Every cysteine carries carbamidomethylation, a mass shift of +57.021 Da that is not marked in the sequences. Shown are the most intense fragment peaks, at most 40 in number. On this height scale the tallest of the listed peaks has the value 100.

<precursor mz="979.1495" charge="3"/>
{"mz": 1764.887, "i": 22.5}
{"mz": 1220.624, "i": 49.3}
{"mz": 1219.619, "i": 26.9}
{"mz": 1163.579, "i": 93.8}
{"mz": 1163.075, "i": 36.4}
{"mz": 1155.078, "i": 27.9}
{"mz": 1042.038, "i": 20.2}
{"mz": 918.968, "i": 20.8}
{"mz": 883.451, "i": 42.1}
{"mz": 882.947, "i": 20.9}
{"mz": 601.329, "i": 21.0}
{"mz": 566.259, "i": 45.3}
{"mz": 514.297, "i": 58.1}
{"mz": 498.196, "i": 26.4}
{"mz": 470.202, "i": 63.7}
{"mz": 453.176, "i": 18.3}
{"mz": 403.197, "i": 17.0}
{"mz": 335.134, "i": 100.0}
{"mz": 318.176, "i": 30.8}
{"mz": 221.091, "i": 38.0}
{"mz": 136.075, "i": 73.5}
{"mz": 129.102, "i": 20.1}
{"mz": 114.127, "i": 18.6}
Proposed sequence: YGNYIGGEFVAPVKGQYFENTSPVNGK (90%)
Modified residues: none | Formula: C135H195N33O41 | Theoretical neutral mass: 2934.4188 Da | Explained intensity: 76% | Backbone bonds with an ion: 8 of 26 | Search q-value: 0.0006 | Measured neutral mass: 2934.427 Da | Order taken from the database: Y1-G2, G6-A11, P12-T21, P23-V24, N25-K27
Labelled peaks: 129.102 is y1-18, 136.075 is imm. Y, 221.091 is b2, 318.176 is y3, 335.134 is b3, 470.202 is a4, 498.196 is b4, 514.297 is y5, 601.329 is y6, 882.947 is y16(2+), 883.451 is y16(2+) iso1, 1163.075 is y22(2+), 1163.579 is y22(2+) iso1, 1219.619 is y23(2+), 1764.887 is y16

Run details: Metaproteomic analysis of biological traces recovered from historical garments to identify proteins from humans, microbes and other organisms. Thirteen textile samples were analysed. Conditions of this sample: material: biological traces on historical clothing; extract: SDS-PAGE single band, trypsin digest. Protease: trypsin. Instrument | Orbitrap Astral.